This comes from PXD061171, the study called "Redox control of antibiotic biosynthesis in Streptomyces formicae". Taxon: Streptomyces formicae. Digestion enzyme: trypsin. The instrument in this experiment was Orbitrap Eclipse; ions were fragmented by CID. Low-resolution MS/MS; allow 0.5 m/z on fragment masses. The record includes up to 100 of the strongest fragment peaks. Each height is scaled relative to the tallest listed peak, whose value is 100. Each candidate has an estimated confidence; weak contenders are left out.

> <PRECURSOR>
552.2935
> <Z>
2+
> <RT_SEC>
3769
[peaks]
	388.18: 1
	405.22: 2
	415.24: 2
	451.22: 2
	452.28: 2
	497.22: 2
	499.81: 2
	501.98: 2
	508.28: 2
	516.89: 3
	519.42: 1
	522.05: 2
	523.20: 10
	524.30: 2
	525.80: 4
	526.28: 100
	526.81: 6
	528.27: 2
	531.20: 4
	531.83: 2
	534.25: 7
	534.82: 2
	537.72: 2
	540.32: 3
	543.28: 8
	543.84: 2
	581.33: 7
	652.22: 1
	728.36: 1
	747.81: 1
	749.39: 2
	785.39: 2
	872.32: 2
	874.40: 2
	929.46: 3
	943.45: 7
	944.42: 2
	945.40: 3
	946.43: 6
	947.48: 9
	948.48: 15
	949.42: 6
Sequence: [+304.2071]-FEFGSGR [90%]
Elemental formula: C44[13C]7H75N11[15N]2O14
Calculated monoisotopic mass: 1102.5732 Da
Bond coverage: 4 of 6
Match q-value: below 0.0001
Source protein: LuxA-like protein (KY5_3510c, A0A291QAE2)
Species: Streptomyces formicae
Measured neutral mass: 1102.572 Da
Residues whose order the peaks leave open: F3-S5
Assignments: 523.20 y5, 452.28 b1, 581.33 b2, 872.32 b5, 929.46 b6, 543.28 precursor-H2O++, 524.30 y5 isotope